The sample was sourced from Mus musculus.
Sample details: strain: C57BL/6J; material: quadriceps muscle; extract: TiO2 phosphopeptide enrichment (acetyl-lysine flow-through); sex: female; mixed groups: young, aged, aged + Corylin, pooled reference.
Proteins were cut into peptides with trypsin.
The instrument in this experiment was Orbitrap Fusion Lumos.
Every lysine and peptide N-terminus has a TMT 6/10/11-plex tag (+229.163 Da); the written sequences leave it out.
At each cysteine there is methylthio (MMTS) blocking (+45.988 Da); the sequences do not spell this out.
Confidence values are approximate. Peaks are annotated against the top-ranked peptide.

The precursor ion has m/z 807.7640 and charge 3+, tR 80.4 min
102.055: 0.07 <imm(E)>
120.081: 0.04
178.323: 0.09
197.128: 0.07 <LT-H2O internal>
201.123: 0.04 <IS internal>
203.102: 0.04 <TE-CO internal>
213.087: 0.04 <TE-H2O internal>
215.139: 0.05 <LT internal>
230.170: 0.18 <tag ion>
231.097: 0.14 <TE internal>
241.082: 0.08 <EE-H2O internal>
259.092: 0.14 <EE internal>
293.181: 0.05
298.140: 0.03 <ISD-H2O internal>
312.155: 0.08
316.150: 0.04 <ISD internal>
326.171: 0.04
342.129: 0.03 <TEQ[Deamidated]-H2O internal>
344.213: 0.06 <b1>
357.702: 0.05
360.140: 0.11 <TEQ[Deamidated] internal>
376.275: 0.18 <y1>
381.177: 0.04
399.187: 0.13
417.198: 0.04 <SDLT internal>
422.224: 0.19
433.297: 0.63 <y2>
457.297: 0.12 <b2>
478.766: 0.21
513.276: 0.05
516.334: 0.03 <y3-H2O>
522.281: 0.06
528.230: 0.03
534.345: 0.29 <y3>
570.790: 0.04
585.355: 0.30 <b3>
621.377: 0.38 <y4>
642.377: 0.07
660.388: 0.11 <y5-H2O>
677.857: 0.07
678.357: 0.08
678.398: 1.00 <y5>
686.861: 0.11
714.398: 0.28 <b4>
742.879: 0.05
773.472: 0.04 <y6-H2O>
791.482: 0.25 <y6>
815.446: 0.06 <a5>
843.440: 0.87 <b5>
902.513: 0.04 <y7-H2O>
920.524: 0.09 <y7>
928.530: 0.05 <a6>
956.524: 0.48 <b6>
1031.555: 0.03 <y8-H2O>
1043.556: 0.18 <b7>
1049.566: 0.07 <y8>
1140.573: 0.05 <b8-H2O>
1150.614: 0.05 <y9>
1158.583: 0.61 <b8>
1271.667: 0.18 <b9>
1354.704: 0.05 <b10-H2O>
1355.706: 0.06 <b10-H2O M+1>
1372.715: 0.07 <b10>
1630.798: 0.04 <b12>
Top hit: NLQEEISDLTEQ[Deamidated]LGSTGK
Est. probability: 99%
Modifications: deamidation on Q12
Formula: C97[13C]8H175N23[15N]2O39
Calculated monoisotopic mass: 2420.2688 Da
Intensity explained: 84%
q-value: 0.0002
Source protein: Myosin-7 (Myh7, Q91Z83)
Position in protein: 1504-1521
Measured neutral mass: 2420.270 Da
Order not fixed by the main ion series: none